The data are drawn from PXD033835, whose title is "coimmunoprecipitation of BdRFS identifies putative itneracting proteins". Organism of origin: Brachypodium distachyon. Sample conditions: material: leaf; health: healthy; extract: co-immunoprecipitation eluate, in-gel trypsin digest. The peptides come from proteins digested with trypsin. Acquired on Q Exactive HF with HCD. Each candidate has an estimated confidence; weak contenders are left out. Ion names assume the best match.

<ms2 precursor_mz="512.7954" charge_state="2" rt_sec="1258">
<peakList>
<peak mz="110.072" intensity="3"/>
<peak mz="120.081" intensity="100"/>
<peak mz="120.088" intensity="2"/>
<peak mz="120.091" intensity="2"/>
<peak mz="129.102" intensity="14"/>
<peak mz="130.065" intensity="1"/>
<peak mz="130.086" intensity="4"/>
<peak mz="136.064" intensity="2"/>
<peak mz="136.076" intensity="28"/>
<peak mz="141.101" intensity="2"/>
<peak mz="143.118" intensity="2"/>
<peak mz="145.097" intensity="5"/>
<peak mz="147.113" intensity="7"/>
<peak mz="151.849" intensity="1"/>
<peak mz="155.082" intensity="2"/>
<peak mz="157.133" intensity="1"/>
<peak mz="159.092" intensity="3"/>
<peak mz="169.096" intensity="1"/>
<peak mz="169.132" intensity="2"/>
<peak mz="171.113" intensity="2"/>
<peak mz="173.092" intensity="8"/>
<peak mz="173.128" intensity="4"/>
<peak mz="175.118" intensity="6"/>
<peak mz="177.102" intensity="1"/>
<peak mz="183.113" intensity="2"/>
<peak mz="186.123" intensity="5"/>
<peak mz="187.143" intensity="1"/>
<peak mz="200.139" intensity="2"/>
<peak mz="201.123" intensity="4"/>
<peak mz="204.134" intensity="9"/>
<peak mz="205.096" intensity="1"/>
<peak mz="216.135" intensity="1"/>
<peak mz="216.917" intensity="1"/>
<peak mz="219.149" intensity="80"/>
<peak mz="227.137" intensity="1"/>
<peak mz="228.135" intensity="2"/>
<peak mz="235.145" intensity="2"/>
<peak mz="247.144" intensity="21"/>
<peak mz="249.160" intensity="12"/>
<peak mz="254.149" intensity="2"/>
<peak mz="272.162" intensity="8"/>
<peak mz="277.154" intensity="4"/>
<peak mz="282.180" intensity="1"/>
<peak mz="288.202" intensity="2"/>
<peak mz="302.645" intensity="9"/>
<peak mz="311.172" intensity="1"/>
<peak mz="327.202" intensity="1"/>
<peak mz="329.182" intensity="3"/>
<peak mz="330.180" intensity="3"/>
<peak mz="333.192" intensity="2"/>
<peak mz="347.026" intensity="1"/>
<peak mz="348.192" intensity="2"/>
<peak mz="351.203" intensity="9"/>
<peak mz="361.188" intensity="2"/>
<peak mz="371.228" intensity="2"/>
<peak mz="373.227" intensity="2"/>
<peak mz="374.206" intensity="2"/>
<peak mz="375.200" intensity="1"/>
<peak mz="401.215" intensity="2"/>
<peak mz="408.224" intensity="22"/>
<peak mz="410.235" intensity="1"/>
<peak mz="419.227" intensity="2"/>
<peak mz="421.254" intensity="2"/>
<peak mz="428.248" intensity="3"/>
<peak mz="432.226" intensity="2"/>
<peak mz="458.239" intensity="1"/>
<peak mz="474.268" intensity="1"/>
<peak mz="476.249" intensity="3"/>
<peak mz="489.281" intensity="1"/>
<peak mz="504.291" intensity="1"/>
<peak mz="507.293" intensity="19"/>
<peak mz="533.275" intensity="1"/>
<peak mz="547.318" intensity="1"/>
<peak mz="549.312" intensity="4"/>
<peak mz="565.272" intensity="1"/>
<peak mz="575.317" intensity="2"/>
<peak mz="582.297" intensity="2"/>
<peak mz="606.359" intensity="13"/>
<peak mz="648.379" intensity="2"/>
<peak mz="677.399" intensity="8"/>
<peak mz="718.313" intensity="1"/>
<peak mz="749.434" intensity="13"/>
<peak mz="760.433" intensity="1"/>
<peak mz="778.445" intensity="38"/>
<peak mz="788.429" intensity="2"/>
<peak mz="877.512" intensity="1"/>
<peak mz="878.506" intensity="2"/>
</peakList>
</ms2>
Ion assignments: {"y1": 147.11, "y2": 204.13, "y3": 351.20, "y4": 408.22, "y5": 507.29, "y5++": 254.15, "y6": 606.36, "y7": 677.40, "y8": 778.45, "y9": 877.51, "b2": 247.14, "b3": 348.19, "b4": 419.23, "y1-H2O": 129.10, "y1-NH3": 130.09, "y2-H2O": 186.12, "y3-H2O": 333.19, "y8-H2O": 760.43, "b3-H2O": 330.18, "b4-H2O": 401.22, "a2": 219.15, "internal AV-CO": 143.12, "internal TA-CO": 145.10, "internal TA-H2O": 155.08, "internal AV": 171.11, "internal TA": 173.09, "internal VT-CO": 173.13, "internal GF-CO": 177.10, "internal VT-H2O": 183.11, "internal VT": 201.12, "internal GF": 205.10, "internal VTA": 272.16, "internal AVVG": 327.20, "internal VGFG": 361.19, "internal VTAV": 371.23, "F immonium": 120.08}
Proposed sequence: FVTAVVGFGK, near certain, 99%
Modifications: none
Chemical formula: C50H77N11O12
Monoisotopic mass: 1023.5753 Da
Cleavages seen: 9 of 9
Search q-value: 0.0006
Protein: 40S ribosomal protein S30 (LOC100846307, I1H0L4)
Residues: 44-53
Precursor neutral mass: 1023.576 Da
Order taken from the database: none